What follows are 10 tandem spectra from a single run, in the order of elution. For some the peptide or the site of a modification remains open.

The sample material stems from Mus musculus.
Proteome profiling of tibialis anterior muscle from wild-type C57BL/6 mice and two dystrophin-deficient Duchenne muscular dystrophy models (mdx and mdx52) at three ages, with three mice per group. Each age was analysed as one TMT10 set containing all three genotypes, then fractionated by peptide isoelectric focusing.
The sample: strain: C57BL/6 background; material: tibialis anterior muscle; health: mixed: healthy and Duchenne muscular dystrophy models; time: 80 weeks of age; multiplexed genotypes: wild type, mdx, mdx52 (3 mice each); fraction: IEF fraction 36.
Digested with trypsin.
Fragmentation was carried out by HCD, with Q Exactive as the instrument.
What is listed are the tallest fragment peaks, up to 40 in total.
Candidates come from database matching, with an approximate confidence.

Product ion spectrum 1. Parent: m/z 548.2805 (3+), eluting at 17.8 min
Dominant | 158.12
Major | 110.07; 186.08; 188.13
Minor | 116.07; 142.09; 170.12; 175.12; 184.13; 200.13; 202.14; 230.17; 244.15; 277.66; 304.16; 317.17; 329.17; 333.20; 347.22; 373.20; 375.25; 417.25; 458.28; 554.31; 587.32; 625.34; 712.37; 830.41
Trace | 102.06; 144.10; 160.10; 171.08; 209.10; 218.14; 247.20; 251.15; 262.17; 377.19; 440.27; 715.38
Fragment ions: 110.07 -> imm(H) | 175.12 -> y1 | 417.25 -> y3 | 277.66 -> y4(2+) | 554.31 -> y4 | 625.34 -> y5 | 712.37 -> y6 | 458.28 -> b1 | 587.32 -> b2 | 230.17 -> intact tag | 830.41 -> b4 | 304.16 -> y2 | 715.38 -> b3 | 102.06 -> imm(E)
Proposed peptide: [TMT6plex]-K[Succinyl]EQDTSAHLER
ID confidence: high
Calculated mass: 1641.8161 Da; Cleavages seen: 10 of 10; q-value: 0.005; Stretches of unproven order: none

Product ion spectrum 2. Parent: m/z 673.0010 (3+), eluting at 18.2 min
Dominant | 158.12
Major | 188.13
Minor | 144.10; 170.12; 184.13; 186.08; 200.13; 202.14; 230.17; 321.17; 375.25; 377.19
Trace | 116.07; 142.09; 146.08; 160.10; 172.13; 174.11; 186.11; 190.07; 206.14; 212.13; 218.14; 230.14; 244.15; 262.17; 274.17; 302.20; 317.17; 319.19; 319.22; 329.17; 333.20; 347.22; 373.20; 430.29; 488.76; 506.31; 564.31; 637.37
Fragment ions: none made
Proposed peptide: no confident match

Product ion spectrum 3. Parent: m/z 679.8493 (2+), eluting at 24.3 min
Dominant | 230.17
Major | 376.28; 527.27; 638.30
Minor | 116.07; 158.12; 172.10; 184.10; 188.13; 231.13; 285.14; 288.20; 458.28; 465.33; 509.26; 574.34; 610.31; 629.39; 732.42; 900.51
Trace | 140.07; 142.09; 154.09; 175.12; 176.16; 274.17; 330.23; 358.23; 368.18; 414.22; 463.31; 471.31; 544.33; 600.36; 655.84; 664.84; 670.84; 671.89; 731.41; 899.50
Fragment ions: 230.17 -> intact tag | 638.30 -> b3 | 376.28 -> y1 | 574.34 -> y3-H2O | 610.31 -> a3 | 358.23 -> b1 | 463.31 -> y2 | 471.31 -> b2 | 670.84 -> precursor-H2O(2+) | 330.23 -> a1
Proposed peptide: [TMT6plex]-QLEEESK[TMT6plex] with a calcium ion in place of two protons (+37.947 Da) (unlocalised)
ID confidence: high

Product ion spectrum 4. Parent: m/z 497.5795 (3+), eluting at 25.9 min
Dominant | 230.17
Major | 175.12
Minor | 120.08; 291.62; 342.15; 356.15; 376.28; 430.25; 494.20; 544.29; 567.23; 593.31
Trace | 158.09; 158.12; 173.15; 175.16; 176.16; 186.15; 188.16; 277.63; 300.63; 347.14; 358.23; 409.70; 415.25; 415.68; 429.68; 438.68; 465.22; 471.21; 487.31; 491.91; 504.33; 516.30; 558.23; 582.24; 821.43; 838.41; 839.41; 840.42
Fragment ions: 230.17 -> intact tag | 376.28 -> y1 | 120.08 -> imm(F) | 415.25 -> b2 | 358.23 -> b1 | 487.31 -> y2-NH3 | 504.33 -> y2 | 582.24 -> b3
Proposed peptide: [TMT6plex]-QGEEFEQK[TMT6plex] plus a calcium ion in place of two protons (+37.947 Da), site not determined
ID confidence: high

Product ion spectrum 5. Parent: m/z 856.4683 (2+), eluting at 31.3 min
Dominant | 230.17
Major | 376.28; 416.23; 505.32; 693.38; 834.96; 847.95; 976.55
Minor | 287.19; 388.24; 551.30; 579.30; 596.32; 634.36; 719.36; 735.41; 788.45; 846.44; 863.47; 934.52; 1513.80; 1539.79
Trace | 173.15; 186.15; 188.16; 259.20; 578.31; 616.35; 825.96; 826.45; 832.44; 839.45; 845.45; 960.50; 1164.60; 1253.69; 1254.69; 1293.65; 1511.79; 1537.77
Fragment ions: 230.17 -> intact tag | 416.23 -> b2 | 376.28 -> y1 | 505.32 -> y2 | 388.24 -> a2 | 579.30 -> b3 | 551.30 -> a3 | 287.19 -> b1 | 634.36 -> y3 | 863.47 -> y5 | 846.44 -> y5-NH3 | 259.20 -> a1 | 845.45 -> y5-H2O | 616.35 -> y3-H2O
Proposed peptide: [TMT6plex]-GEYRLQTEEK[TMT6plex] via the M+1 peak
ID confidence: high
Lower-ranked matches: [TMT6plex]-GEYRLQ[Deamidated]TEEK[TMT6plex], very low
Calculated mass: 1709.9354 Da; Cleavages seen: 7 of 9; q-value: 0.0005; Stretches of unproven order: R4-L5, Q6-T7

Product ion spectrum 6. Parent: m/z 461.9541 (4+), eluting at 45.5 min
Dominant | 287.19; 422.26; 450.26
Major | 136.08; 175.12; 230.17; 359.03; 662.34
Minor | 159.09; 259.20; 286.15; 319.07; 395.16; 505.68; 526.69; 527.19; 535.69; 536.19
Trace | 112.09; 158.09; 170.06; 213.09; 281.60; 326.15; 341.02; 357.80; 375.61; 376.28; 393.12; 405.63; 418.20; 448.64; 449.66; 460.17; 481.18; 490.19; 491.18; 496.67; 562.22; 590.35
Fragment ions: 287.19 -> b1 | 450.26 -> b2 | 422.26 -> a2 | 175.12 -> y1 | 230.17 -> intact tag | 662.34 -> b4 | 136.08 -> imm(Y) | 259.20 -> a1 | 527.19 -> y9-H2O(2+) iso1 | 526.69 -> y9-H2O(2+) | 536.19 -> y9(2+) iso1 | 535.69 -> y9(2+) | 159.09 -> imm(W) | 112.09 -> imm(R-NH3) | 158.09 -> y1-NH3 | 405.63 -> y7-NH3(2+) | 213.09 -> internal PD
Proposed peptide: [TMT6plex]-GYPDIGWNPC[Carbamidomethyl]GGER and a calcium ion in place of two protons (+37.947 Da), position not fixed by the fragments
ID confidence: low

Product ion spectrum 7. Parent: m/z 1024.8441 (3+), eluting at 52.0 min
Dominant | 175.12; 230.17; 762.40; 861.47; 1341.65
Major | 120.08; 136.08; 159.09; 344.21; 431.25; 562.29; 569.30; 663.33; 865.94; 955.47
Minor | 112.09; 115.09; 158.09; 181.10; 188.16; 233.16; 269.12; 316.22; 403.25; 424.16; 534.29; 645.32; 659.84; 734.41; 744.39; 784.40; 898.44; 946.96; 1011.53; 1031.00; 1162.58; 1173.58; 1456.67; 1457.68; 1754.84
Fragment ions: 1341.65 -> y12 | 175.12 -> y1 | 230.17 -> intact tag | 762.40 -> b5 | 861.47 -> b6 | 865.94 -> b13(2+) | 663.33 -> b4 | 344.21 -> b1 | 431.25 -> b2 | 955.47 -> y17(2+) | 562.29 -> b3 | 120.08 -> imm(F) | 136.08 -> imm(Y) | 159.09 -> imm(W) | 659.84 -> b9(2+) | 1162.58 -> b8 | 316.22 -> a1 | 403.25 -> a2 | 1011.53 -> y8 | 1031.00 -> b17(2+) | 645.32 -> b4-H2O | 1457.68 -> y13 iso1 | 744.39 -> b5-H2O | 534.29 -> a3 | 734.41 -> a5 | 112.09 -> imm(R-NH3) | 946.96 -> y17-NH3(2+) | 898.44 -> y7 | 158.09 -> y1-NH3 | 784.40 -> y6 | 1456.67 -> y13
Proposed peptide: [TMT6plex]-NSMTVVWDRPTVDGGSEINGYFLER via the M+1 peak
ID confidence: very high
Calculated mass: 3070.5021 Da; Cleavages seen: 14 of 24; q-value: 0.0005; Stretches of unproven order: W7-D8, P10-V12, G14-E17, G20-E24

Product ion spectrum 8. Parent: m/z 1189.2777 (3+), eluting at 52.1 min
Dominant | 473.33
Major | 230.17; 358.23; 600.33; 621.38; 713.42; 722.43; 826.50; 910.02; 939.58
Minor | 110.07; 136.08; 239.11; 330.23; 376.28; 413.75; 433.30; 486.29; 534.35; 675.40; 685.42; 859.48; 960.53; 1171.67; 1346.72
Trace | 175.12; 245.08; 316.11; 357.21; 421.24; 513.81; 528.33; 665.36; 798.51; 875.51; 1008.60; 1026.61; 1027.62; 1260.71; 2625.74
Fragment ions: 230.17 -> intact tag | 713.42 -> b4 | 826.50 -> b5 | 621.38 -> y4 | 722.43 -> y5 | 358.23 -> b1 | 600.33 -> b3 | 939.58 -> b6 | 376.28 -> y1 | 433.30 -> y2 | 960.53 -> y7 | 136.08 -> imm(Y) | 859.48 -> y6 | 330.23 -> a1 | 534.35 -> y3 | 486.29 -> b2 | 239.11 -> internal TH | 685.42 -> a4 | 110.07 -> imm(H) | 1171.67 -> b8-H2O | 245.08 -> internal ED | 1008.60 -> b7-H2O | 1027.62 -> b7 iso1 | 1026.61 -> b7 | 421.24 -> y6-H2O(2+) | 316.11 -> internal AED | 798.51 -> a5 | 1260.71 -> b9
Proposed peptide: [TMT6plex]-QQNLILSYAEDETDVEGTVNGVTHTSTGK[TMT6plex] via the M+1 peak
ID confidence: high
Calculated mass: 3563.7997 Da; Cleavages seen: 15 of 28; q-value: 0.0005; Stretches of unproven order: Y8-A9, E10-V22

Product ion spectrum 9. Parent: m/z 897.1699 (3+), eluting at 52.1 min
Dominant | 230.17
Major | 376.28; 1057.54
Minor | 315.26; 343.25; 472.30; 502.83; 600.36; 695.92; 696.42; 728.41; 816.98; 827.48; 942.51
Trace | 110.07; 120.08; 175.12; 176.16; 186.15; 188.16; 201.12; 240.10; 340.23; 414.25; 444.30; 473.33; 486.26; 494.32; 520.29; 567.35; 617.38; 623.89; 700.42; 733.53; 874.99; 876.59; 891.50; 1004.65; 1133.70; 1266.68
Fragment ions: 230.17 -> intact tag | 376.28 -> y1 | 1057.54 -> b7 | 728.41 -> b4 | 472.30 -> b2 | 343.25 -> b1 | 942.51 -> b6 | 315.26 -> a1 | 600.36 -> b3 | 827.48 -> b5 | 696.42 -> y8(2+) iso1 | 816.98 -> y10(2+) | 502.83 -> y4(2+) | 695.92 -> y8(2+) | 567.35 -> y5(2+) | 891.50 -> precursor-NH3(3+) | 733.53 -> y2 | 1133.70 -> y5 | 1004.65 -> y4 | 444.30 -> a2 | 623.89 -> y6(2+) | 201.12 -> internal SL | 700.42 -> a4 | 494.32 -> y4-NH3(2+) | 876.59 -> y3
Proposed peptide: [TMT6plex]-LEQQVDDLEGSLEQE[Methyl]K[TMT6plex]K[TMT6plex]
ID confidence: high
Calculated mass: 2688.4790 Da; Cleavages seen: 14 of 16; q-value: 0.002; Stretches of unproven order: L8-E9, G10-S11

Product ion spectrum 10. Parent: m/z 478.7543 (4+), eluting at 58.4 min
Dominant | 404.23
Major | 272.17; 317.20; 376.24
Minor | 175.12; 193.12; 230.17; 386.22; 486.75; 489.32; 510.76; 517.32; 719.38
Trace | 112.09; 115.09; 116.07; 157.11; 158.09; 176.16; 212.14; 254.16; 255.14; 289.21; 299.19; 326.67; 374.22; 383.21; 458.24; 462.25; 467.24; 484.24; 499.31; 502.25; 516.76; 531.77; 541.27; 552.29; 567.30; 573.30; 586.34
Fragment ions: 404.23 -> b2 | 272.17 -> y2 | 317.20 -> b1 | 376.24 -> a2 | 517.32 -> b3 | 230.17 -> intact tag | 386.22 -> b2-H2O | 175.12 -> y1 | 719.38 -> b5 | 489.32 -> a3 | 289.21 -> a1 | 158.09 -> y1-NH3 | 499.31 -> b3-H2O | 255.14 -> y2-NH3 | 586.34 -> b4-H2O | 112.09 -> imm(R-NH3) | 254.16 -> y2-H2O | 157.11 -> y1-H2O | 531.77 -> y9-H2O(2+)
Proposed peptide: [TMT6plex]-SSLSDISSLLQIEPR plus a calcium ion in place of two protons (+37.947 Da), site not determined
ID confidence: low